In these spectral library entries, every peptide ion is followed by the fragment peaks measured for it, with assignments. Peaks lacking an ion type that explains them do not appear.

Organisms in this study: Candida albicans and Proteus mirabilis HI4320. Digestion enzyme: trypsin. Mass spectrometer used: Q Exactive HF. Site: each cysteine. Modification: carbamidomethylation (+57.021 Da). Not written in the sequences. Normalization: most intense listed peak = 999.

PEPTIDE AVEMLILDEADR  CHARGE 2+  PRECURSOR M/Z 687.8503
143.12 999 a2
171.11 813 b2
175.12 785 y1
300.15 608 b3
316.11 105 int(DEA)
374.17 151 int(EML)
431.20 162 b4
490.22 403 y4
605.25 365 y5
718.33 684 y6
831.42 485 y7
944.50 314 y8
1075.54 199 y9
ID confidence: firm

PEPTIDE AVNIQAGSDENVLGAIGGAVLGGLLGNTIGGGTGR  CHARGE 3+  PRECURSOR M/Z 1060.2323
143.12 183 a2
171.11 358 b2
175.12 172 y1
186.09 116 int(GGA)
200.14 213 int(NI-CO)
228.13 433 int(NI)
232.14 131 y2
242.15 171 int(IQ)
285.16 961 b3
299.17 151 int(GAIG)
356.19 149 int(NIQ)
398.24 399 b4
427.23 118 int(NIQA)
447.23 245 y5
504.25 581 y6
526.30 252 b5
580.31 122 b6-NH3
597.34 193 b6
617.34 205 y7
718.38 187 y8
832.43 309 y9
872.43 98 y10-NH3
889.45 999 y10
1002.53 434 y11
1099.50 114 b11
1115.61 116 y12
1172.63 357 y13
1181.54 93 b12-NH3
1198.57 161 b12
1212.62 96 y14-NH3
1229.66 756 y14
1342.74 358 y15
1626.88 121 y19
ID confidence: firm

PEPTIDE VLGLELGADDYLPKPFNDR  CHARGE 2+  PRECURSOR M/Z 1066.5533
136.08 137 imm. Y
143.12 212 int(LG-CO)
171.11 250 int(LG)
175.12 381 y1
185.16 369 a2
213.16 311 b2
215.14 73 int(LE-CO)
226.15 209 int(PK)
243.13 177 int(LE)
270.18 605 b3
277.15 105 int(YL)
284.20 159 int(LGL)
300.16 306 int(GLE)
355.27 151 a4
357.18 84 int(LGAD)
383.26 111 b4
413.24 344 int(LGLE)
484.31 129 a5
512.31 141 b5
631.29 128 y5-NH3
648.31 746 y5
776.39 81 y6
856.43 134 y7-NH3
873.46 999 y7
986.54 190 y8
1149.60 315 y9
1264.63 140 y10
1379.65 193 y11
1450.71 93 y12
1507.71 330 y13
1620.77 155 y14
ID confidence: firm

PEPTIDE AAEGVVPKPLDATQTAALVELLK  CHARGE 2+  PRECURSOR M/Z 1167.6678
129.10 999 y1-H2O
143.08 353 b2
147.11 295 y1
258.11 214 int(AEG)
260.20 362 y2
272.12 154 b3
286.14 199 int(EGV)
325.22 144 int(VPK)
326.17 369 int(PLD)
329.15 566 b4
342.20 223 int(LVE)
357.18 234 int(AEGV)
373.28 242 y3
397.21 139 int(PLDA)
400.22 903 a5
410.20 148 b5-H2O
428.21 995 b5
499.28 213 a6
502.33 267 y4
527.28 442 b6
601.39 194 y5
1257.73 160 y12
1582.92 331 y15
1808.07 293 y17
ID confidence: firm